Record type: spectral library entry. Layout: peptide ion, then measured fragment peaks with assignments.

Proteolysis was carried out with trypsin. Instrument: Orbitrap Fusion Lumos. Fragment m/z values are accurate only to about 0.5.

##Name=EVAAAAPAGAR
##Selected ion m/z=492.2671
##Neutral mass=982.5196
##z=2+
#m/z	intensity	annotation
175.1	0.055	y1
185.1	0.067
201.2	0.127	a2
203.2	0.141
229.1	0.068
231.1	0.088
272.2	0.078	a3
282.2	0.108	b3-H2O
300.1	0.058	b3
353.2	0.117	b4-H2O
371.2	0.064	b4
385.9	0.047
403.3	0.063
411.4	0.049
413.4	0.051
424.3	0.090	b5-H2O
430.2	0.050
437.1	0.053
442.4	0.082	b5
449.5	0.043
452.0	0.084
453.0	0.106
455.0	0.052
456.2	0.056
459.4	0.054
465.3	0.068
468.4	0.062
471.3	0.429	y5
474.5	0.072
477.9	0.049
481.3	0.055
483.5	0.169	precursor-H2O++
486.4	0.060
519.8	0.057
542.3	0.346	y6
548.5	0.067
558.6	0.045
566.4	0.138
577.0	0.085
586.4	0.052
594.8	0.080
596.1	0.051
601.2	0.049
606.5	0.051
608.5	0.069
613.4	0.444	y7
625.5	0.065
641.4	0.054
644.6	0.081
653.9	0.099
661.4	0.101
663.7	0.083
667.4	0.138	y8-NH3
684.4	0.305	y8
687.8	0.044
691.0	0.070
699.5	0.049
711.4	0.120
718.4	0.048
754.4	1.000
755.5	0.292	y9
770.4	0.135
865.5	0.043
883.4	0.135
$$$$
Conf.: 0.99

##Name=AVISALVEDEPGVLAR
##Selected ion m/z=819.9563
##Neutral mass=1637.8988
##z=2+
#m/z	intensity	annotation
275.5	0.024
286.1	0.029
314.6	0.031
344.3	0.029
346.9	0.026
357.4	0.030
360.7	0.032
372.8	0.033
386.9	0.030
424.8	0.033
425.8	0.074
427.8	0.045
428.9	0.024
442.9	0.044
443.8	0.073
444.7	0.036
446.0	0.049
456.8	0.026
458.4	0.025	y4
516.2	0.026
541.9	0.032
555.7	0.053	b6
556.8	0.070
559.3	0.027
596.6	0.031
613.0	0.258
614.4	0.266
616.5	0.024
655.7	0.029
714.9	0.026
723.9	0.045
742.3	0.403
778.7	0.029
783.8	0.055	b8
835.7	0.037
839.6	0.036	y8-NH3
856.8	0.342	y8
892.7	0.046
898.5	0.037
936.6	0.034
954.8	0.030
967.8	0.097	y9-H2O
985.8	0.923	y9
1005.8	0.027
1021.7	0.030
1023.7	0.086
1026.9	0.034
1031.9	0.025
1038.7	0.032
1048.8	0.032
1066.7	0.035	y10-H2O
1084.8	1.000	y10
1136.8	0.039
1162.8	0.026
1179.8	0.042	y11-H2O
1197.8	0.654	y11
1237.8	0.033
1268.8	0.290	y12
1337.8	0.044	y13-H2O
1346.8	0.025
1355.8	0.499	y13
1467.8	0.133
1468.9	0.030
1566.8	0.030
$$$$
Conf.: 0.99

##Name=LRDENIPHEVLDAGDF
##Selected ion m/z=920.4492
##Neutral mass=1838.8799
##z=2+
#m/z	intensity	annotation
229.2	0.061
235.2	0.072
244.1	0.047
359.2	0.072
364.2	0.103
409.3	0.048	y4
419.7	0.048
463.3	0.102
472.2	0.066
474.4	0.131
488.4	0.413	b8++
514.3	0.074	b4
538.8	0.147
539.4	0.053
544.2	0.062
553.0	1.000	b9++
576.4	0.078
588.6	0.135
594.4	0.070
602.5	0.610	b10++
628.4	0.277	b5
637.3	0.066	y6
645.1	0.059
658.8	0.100
659.5	0.061
673.5	0.048
691.4	0.194
707.6	0.065
713.5	0.757	a6
716.6	0.613	b12++
724.4	0.058	b6-NH3
741.5	0.952	b6
752.1	0.148	b13++
762.4	0.122
780.4	0.104	b14++
796.6	0.053
819.5	0.087
829.3	0.060
837.8	0.141
838.5	0.228	b7
845.6	0.058
849.4	0.061
868.6	0.065
897.5	0.047
902.6	0.050
911.4	0.117	precursor-H2O++
932.5	0.050
934.5	0.153
947.6	0.112	a8
975.6	0.270	b8
1002.5	0.097	y9
1024.7	0.053
1076.6	0.147	a9
1081.5	0.076	y10-H2O
1087.7	0.062	b9-NH3
1099.6	0.387	y10
1104.6	0.345	b9
1175.6	0.123	a10
1182.8	0.077
1191.7	0.053
1203.6	0.178	b10
1288.7	0.080	a11
1316.8	0.081	b11
1431.7	0.111	b12
$$$$
Conf.: 0.99

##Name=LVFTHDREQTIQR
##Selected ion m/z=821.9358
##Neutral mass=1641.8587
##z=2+
#m/z	intensity	annotation
175.2	0.126	y1
185.1	0.061	a2
465.9	0.172	y7++
539.8	0.057
556.3	0.066
592.5	0.076
599.3	0.057
605.6	0.109
633.6	0.100	y10-H2O++
645.4	0.098	y5
656.8	0.065
686.7	0.069
699.3	0.062
707.6	0.202
710.1	0.088
713.4	0.174	b6
715.6	0.059
726.3	0.088
730.6	0.055
735.1	0.084	b12++
741.5	0.063
743.5	0.057
747.2	0.072
750.5	0.057
756.5	0.119	y6-H2O or y12-H2O++
760.4	0.070
765.6	0.076	y12++
769.3	0.111
773.6	0.081
774.8	0.142
779.5	0.056
781.7	0.239
784.7	0.072
786.7	0.090
791.2	0.153
800.1	0.371
801.4	0.161
804.7	0.271
809.3	0.057
813.3	1.000	precursor-H2O++
814.0	0.391
829.5	0.058
869.5	0.074	b7
872.3	0.059
913.6	0.117	y7-NH3
915.5	0.055
930.6	0.241	y7
989.3	0.068
998.6	0.117	b8
1011.5	0.063
1025.4	0.056
1028.5	0.133	y8-NH3
1096.5	0.062
1104.4	0.073
1129.7	0.056
1157.4	0.060
1165.6	0.124	y9-NH3
1266.7	0.090	y10-NH3
1312.8	0.070	a11
1340.7	0.096	b11
1413.8	0.120	y11-NH3
1440.8	0.065	a12
1468.9	0.249	b12
1486.9	0.102
$$$$
Conf.: 0.99